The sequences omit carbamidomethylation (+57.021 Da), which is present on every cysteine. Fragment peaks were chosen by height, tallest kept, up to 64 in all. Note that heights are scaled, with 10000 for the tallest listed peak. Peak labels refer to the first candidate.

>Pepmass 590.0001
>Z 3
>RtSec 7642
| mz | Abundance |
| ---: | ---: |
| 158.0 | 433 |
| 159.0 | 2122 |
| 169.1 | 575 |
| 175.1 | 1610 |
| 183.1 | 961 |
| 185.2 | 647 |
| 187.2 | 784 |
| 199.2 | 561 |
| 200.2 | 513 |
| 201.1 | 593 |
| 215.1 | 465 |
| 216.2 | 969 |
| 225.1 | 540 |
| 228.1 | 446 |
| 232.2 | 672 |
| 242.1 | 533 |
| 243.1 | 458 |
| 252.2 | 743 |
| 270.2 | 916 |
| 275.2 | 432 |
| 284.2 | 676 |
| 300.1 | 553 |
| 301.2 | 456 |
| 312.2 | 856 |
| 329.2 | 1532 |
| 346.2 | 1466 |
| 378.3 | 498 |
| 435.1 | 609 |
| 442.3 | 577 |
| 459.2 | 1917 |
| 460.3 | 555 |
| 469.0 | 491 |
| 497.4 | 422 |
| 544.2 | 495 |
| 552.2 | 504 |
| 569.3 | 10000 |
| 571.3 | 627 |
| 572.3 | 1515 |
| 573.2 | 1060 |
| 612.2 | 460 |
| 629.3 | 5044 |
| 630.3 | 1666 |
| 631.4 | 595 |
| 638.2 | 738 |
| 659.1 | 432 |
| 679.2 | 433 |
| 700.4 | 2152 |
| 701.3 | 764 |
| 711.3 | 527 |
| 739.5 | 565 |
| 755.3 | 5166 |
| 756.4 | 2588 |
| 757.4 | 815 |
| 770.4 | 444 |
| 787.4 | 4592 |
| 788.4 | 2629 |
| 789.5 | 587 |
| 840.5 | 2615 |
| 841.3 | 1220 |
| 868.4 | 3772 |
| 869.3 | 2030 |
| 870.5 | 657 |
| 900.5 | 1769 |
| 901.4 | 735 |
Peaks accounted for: 175.1 [y1 +R], 232.2 [y2 +G], 346.2 [y3 +N], 459.2 [y4 +I], 572.3 [y5 +L], 629.3 [y6 +G], 700.4 [y7 +A], 787.4 [y8 +S], 900.5 [y9 +L], 270.2 [b2 +RL], 569.3 [b5 +PSD], 755.3 [b6 +W], 868.4 [b7 +L], 215.1 [y2-NH3], 329.2 [y3-NH3], 770.4 [y8-NH3], 252.2 [b2-H2O], 552.2 [b5-NH3], 242.1 [a2], 840.5 [a7], 159.0 [Imm-W], 460.3 [y4 isotope], 630.3 [y6 isotope], 756.4 [b6 isotope], 788.4 [y8 isotope], 869.3 [b7 isotope], 901.4 [y9 isotope]
Leading candidate: RLPSDWLLSAGLINGR - confident, 99%
Formula: C79H130N24O22 | Cleavages seen: 12 of 15 | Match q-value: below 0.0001 | Measured neutral mass: 1766.978 Da

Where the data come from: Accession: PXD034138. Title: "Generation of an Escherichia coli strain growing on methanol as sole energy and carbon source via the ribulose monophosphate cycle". Derived from Escherichia coli. Conditions of this sample: material: cells. Enzyme: trypsin. These spectra were measured on Orbitrap Fusion Lumos. The fragment scans are low resolution (about ±0.5 m/z).